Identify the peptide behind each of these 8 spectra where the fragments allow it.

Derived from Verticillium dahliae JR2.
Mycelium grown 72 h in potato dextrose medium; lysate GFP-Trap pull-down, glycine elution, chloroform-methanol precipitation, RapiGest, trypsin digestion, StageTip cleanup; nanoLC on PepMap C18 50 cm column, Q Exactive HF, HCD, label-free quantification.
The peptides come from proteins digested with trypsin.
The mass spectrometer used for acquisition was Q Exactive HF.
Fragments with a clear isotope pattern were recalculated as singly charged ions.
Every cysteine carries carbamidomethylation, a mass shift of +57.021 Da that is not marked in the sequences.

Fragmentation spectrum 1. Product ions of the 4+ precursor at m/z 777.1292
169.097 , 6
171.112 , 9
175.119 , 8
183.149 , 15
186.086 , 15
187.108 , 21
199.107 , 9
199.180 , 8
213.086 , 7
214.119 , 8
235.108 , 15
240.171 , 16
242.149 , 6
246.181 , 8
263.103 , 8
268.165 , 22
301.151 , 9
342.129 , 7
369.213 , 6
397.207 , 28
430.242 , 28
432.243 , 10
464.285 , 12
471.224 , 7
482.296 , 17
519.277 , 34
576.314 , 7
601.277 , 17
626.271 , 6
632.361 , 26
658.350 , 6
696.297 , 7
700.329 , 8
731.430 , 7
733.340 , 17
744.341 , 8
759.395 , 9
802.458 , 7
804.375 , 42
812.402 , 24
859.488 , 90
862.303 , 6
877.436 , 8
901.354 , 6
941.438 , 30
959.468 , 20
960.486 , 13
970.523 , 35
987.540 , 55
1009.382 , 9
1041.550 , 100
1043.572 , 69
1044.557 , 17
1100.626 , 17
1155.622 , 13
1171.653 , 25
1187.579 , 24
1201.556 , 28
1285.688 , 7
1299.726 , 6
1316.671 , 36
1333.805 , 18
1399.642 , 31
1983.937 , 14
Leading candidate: APDKTALDFIDFVNASPTPYHACANAAAR picked at isotope +1
Chance of being right: 85%
Other candidates: none of these, 15%
Peak annotations:
169.097 , 6 b2
171.112 , 9 ?
175.119 , 8 y1
183.149 , 15 ?
186.086 , 15 ?
187.108 , 21 ?
199.107 , 9 ?
199.180 , 8 ?
213.086 , 7 ?
214.119 , 8 internal-AAA
235.108 , 15 ?
240.171 , 16 ?
242.149 , 6 ?
246.181 , 8 ?
263.103 , 8 ?
268.165 , 22 ?
301.151 , 9 ?
342.129 , 7 ?
369.213 , 6 ?
397.207 , 28 ?
430.242 , 28 ?
432.243 , 10 ?
464.285 , 12 ?
471.224 , 7 y9²⁺
482.296 , 17 ?
519.277 , 34 ?
576.314 , 7 ?
601.277 , 17 y11²⁺
626.271 , 6 ?
632.361 , 26 ?
658.350 , 6 ?
696.297 , 7 ?
700.329 , 8 y13²⁺
731.430 , 7 ?
733.340 , 17 y7
744.341 , 8 ?
759.395 , 9 ?
802.458 , 7 ?
804.375 , 42 y8
812.402 , 24 b8
859.488 , 90 ?
862.303 , 6 ?
877.436 , 8 ?
901.354 , 6 ?
941.438 , 30 y9
959.468 , 20 b9
960.486 , 13 ?
970.523 , 35 ?
987.540 , 55 ?
1009.382 , 9 ?
1041.550 , 100 ?
1043.572 , 69 ?
1044.557 , 17 ?
1100.626 , 17 ?
1155.622 , 13 ?
1171.653 , 25 ?
1187.579 , 24 b11
1201.556 , 28 y11
1285.688 , 7 ?
1299.726 , 6 ?
1316.671 , 36 b12-H2O
1333.805 , 18 ?
1399.642 , 31 y13
1983.937 , 14 b19-NH3

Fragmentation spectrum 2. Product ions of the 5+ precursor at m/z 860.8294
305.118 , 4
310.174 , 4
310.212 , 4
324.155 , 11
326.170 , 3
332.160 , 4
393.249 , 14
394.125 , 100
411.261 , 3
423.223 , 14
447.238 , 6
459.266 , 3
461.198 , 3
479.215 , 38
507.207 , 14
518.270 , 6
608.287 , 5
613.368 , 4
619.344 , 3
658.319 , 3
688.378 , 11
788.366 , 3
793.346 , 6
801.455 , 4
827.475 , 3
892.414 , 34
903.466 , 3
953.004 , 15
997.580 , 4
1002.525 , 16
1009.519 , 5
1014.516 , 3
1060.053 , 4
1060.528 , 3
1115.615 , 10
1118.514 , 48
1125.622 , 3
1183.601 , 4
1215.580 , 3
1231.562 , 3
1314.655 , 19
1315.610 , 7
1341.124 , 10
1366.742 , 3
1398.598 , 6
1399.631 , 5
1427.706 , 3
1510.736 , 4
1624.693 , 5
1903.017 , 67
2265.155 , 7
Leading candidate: YDDIPVEASGHDVPEPVLTFTNPPLDDHLISNIGLAHYK picked at isotope +1
Chance of being right: 75%
Other candidates: YDDIPVEASGHDVPEPVLTFTN[Deamidated]PPLDDHLISNIGLAHYK, 10%
Peak annotations, taking the likeliest candidate:
305.118 , 4 ?
310.174 , 4 y2
310.212 , 4 internal-IPV
324.155 , 11 internal-PEP
326.170 , 3 internal-DIP
332.160 , 4 ?
393.249 , 14 ?
394.125 , 100 b3
411.261 , 3 internal-PVLT
423.223 , 14 internal-VPEP
447.238 , 6 y3
459.266 , 3 ?
461.198 , 3 ?
479.215 , 38 a4
507.207 , 14 b4
518.270 , 6 y4
608.287 , 5 ?
613.368 , 4 ?
619.344 , 3 ?
658.319 , 3 ?
688.378 , 11 y6
788.366 , 3 ?
793.346 , 6 ?
801.455 , 4 y7
827.475 , 3 ?
892.414 , 34 ?
903.466 , 3 y16²⁺
953.004 , 15 ?
997.580 , 4 ?
1002.525 , 16 y9
1009.519 , 5 ?
1014.516 , 3 ?
1060.053 , 4 ?
1060.528 , 3 ?
1115.615 , 10 y10
1118.514 , 48 ?
1125.622 , 3 ?
1183.601 , 4 y21²⁺
1215.580 , 3 ?
1231.562 , 3 ?
1314.655 , 19 ?
1315.610 , 7 ?
1341.124 , 10 ?
1366.742 , 3 ?
1398.598 , 6 b13
1399.631 , 5 ?
1427.706 , 3 ?
1510.736 , 4 ?
1624.693 , 5 b15
1903.017 , 67 y17
2265.155 , 7 y20

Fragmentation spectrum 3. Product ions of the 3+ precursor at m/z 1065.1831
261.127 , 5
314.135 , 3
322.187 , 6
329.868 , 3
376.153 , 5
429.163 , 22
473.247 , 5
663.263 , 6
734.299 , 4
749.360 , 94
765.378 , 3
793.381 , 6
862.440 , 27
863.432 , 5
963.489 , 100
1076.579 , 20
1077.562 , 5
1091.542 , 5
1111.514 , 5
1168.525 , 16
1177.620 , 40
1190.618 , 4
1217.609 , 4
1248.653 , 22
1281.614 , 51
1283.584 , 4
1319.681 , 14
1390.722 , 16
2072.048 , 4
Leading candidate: LM[Oxidation]DIDQEHLGIPDTDYAATITLPSNEFR picked at isotope +2
Chance of being right: 90%
Other candidates: n/a
Peak annotations:
261.127 , 5 b2
314.135 , 3 internal-PDT
322.187 , 6 y2
329.868 , 3 ?
376.153 , 5 b3
429.163 , 22 internal-PDTD
473.247 , 5 y8-H2O²⁺
663.263 , 6 internal-PDTDYA
734.299 , 4 ?
749.360 , 94 y6
765.378 , 3 ?
793.381 , 6 ?
862.440 , 27 y7
863.432 , 5 ?
963.489 , 100 y8
1076.579 , 20 y9
1077.562 , 5 ?
1091.542 , 5 ?
1111.514 , 5 b9
1168.525 , 16 b10
1177.620 , 40 y10
1190.618 , 4 ?
1217.609 , 4 b11-CH4SO
1248.653 , 22 y11
1281.614 , 51 b11
1283.584 , 4 ?
1319.681 , 14 y12
1390.722 , 16 ?
2072.048 , 4 ?

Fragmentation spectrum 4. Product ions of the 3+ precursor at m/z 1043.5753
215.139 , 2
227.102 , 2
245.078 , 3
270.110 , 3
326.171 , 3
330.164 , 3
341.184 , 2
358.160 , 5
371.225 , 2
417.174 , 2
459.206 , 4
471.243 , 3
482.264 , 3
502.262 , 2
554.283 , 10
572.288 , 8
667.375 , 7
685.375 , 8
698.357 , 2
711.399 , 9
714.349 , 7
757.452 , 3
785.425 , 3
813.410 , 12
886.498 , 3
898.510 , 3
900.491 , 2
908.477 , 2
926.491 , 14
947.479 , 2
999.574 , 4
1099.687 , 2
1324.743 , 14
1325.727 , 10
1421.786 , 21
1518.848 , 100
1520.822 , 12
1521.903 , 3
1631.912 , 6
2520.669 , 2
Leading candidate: TLDELLPISFGPDVLPPPEVLEANLAQLK
Chance of being right: 90%
Other candidates: n/a
Peak annotations:
215.139 , 2 b2
227.102 , 2 internal-PE
245.078 , 3 internal-DE
270.110 , 3 ?
326.171 , 3 internal-PEV
330.164 , 3 b3
341.184 , 2 ?
358.160 , 5 internal-LDE
371.225 , 2 y3-NH3
417.174 , 2 internal-FGPD
459.206 , 4 b4
471.243 , 3 internal-LDEL
482.264 , 3 ?
502.262 , 2 internal-PISFG
554.283 , 10 b5-H2O
572.288 , 8 b5
667.375 , 7 b6-H2O
685.375 , 8 b6
698.357 , 2 ?
711.399 , 9 y13²⁺
714.349 , 7 ?
757.452 , 3 y7
785.425 , 3 ?
813.410 , 12 ?
886.498 , 3 y8
898.510 , 3 ?
900.491 , 2 ?
908.477 , 2 ?
926.491 , 14 ?
947.479 , 2 ?
999.574 , 4 y9
1099.687 , 2 ?
1324.743 , 14 y12
1325.727 , 10 ?
1421.786 , 21 y13
1518.848 , 100 y14
1520.822 , 12 ?
1521.903 , 3 ?
1631.912 , 6 y15
2520.669 , 2 ?

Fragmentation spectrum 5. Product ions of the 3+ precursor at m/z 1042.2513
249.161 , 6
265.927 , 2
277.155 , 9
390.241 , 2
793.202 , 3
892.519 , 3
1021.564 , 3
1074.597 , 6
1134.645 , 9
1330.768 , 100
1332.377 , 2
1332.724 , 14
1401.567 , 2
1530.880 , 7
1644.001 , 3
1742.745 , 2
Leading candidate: IYLADKDVGVTSFALSLPVLEYQTLVLR picked at isotope +1
Chance of being right: 90%
Other candidates: n/a
Peak annotations:
249.161 , 6 a2
265.927 , 2 ?
277.155 , 9 b2
390.241 , 2 b3
793.202 , 3 ?
892.519 , 3 y7
1021.564 , 3 y8
1074.597 , 6 b10
1134.645 , 9 y9
1330.768 , 100 y11
1332.377 , 2 ?
1332.724 , 14 ?
1401.567 , 2 ?
1530.880 , 7 y13
1644.001 , 3 y14
1742.745 , 2 ?

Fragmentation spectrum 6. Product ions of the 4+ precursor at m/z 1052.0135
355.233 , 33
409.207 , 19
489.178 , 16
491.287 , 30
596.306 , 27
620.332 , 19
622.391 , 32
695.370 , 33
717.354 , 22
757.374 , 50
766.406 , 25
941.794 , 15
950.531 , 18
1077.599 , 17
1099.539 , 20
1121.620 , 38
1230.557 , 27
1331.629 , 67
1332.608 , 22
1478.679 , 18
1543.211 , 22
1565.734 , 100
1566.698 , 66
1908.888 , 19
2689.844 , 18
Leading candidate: IQIPGIAEQVAPVTEEEESLYDNISFTMDNIHESLGSK picked at isotope +1
Chance of being right: 80%
Other candidates: IQIPGIAEQVAPVTEEEESLYDN[Deamidated]ISFTMDNIHESLGSK, 10%; none of these, 10%
Peak annotations, taking the likeliest candidate:
355.233 , 33 b3
409.207 , 19 ?
489.178 , 16 ?
491.287 , 30 y5
596.306 , 27 internal-PGIAEQ
620.332 , 19 y6
622.391 , 32 b6
695.370 , 33 ?
717.354 , 22 ?
757.374 , 50 y7
766.406 , 25 ?
941.794 , 15 ?
950.531 , 18 b9
1077.599 , 17 ?
1099.539 , 20 y10
1121.620 , 38 ?
1230.557 , 27 y11
1331.629 , 67 y12
1332.608 , 22 ?
1478.679 , 18 y13
1543.211 , 22 ?
1565.734 , 100 y14
1566.698 , 66 ?
1908.888 , 19 ?
2689.844 , 18 ?

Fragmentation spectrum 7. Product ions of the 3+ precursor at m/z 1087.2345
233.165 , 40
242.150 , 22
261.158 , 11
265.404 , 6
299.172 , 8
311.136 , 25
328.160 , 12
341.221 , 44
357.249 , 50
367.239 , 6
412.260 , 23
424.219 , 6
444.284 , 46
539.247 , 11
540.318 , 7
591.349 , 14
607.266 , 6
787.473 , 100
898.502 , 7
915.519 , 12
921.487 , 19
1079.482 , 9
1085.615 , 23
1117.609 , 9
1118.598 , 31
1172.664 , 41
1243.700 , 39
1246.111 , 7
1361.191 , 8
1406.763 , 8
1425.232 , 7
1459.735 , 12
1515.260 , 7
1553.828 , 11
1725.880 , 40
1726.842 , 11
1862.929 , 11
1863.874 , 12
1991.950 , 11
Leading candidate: VLQAQLDLWTVEHGDFYASGIQPVFSPLK picked at isotope +1
Chance of being right: 99%
Other candidates: n/a
Peak annotations:
233.165 , 40 ?
242.150 , 22 internal-LQ
261.158 , 11 ?
265.404 , 6 ?
299.172 , 8 internal-GIQ
311.136 , 25 internal-FY
328.160 , 12 internal-QAQ
341.221 , 44 b3
357.249 , 50 y3
367.239 , 6 ?
412.260 , 23 b4
424.219 , 6 ?
444.284 , 46 y4
539.247 , 11 ?
540.318 , 7 b5
591.349 , 14 y5
607.266 , 6 ?
787.473 , 100 y7
898.502 , 7 y8-NH3
915.519 , 12 y8
921.487 , 19 ?
1079.482 , 9 ?
1085.615 , 23 y10
1117.609 , 9 ?
1118.598 , 31 ?
1172.664 , 41 y11
1243.700 , 39 y12
1246.111 , 7 ?
1361.191 , 8 ?
1406.763 , 8 y13
1425.232 , 7 ?
1459.735 , 12 y26²⁺
1515.260 , 7 y27-NH3²⁺
1553.828 , 11 y14
1725.880 , 40 y16
1726.842 , 11 ?
1862.929 , 11 y17
1863.874 , 12 ?
1991.950 , 11 y18

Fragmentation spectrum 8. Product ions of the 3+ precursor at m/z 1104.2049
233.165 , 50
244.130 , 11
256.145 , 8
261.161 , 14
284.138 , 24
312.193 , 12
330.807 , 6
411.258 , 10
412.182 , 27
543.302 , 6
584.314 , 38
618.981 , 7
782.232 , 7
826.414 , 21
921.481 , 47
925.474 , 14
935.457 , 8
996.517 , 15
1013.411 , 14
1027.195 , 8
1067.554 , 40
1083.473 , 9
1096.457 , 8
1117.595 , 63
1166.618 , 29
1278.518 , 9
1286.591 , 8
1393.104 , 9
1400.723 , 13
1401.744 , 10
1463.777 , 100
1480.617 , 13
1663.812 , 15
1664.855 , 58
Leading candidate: TAAIWDENEFTALEANAPSIVAAVNQPTGPGR
Chance of being right: 90%
Other candidates: n/a
Peak annotations:
233.165 , 50 ?
244.130 , 11 b3
256.145 , 8 ?
261.161 , 14 ?
284.138 , 24 ?
312.193 , 12 ?
330.807 , 6 ?
411.258 , 10 ?
412.182 , 27 ?
543.302 , 6 b5
584.314 , 38 y6
618.981 , 7 ?
782.232 , 7 ?
826.414 , 21 y8
921.481 , 47 ?
925.474 , 14 y9
935.457 , 8 ?
996.517 , 15 y10
1013.411 , 14 b9-NH3
1027.195 , 8 ?
1067.554 , 40 y11
1083.473 , 9 ?
1096.457 , 8 ?
1117.595 , 63 ?
1166.618 , 29 y12
1278.518 , 9 ?
1286.591 , 8 ?
1393.104 , 9 ?
1400.723 , 13 ?
1401.744 , 10 ?
1463.777 , 100 y15
1480.617 , 13 ?
1663.812 , 15 ?
1664.855 , 58 ?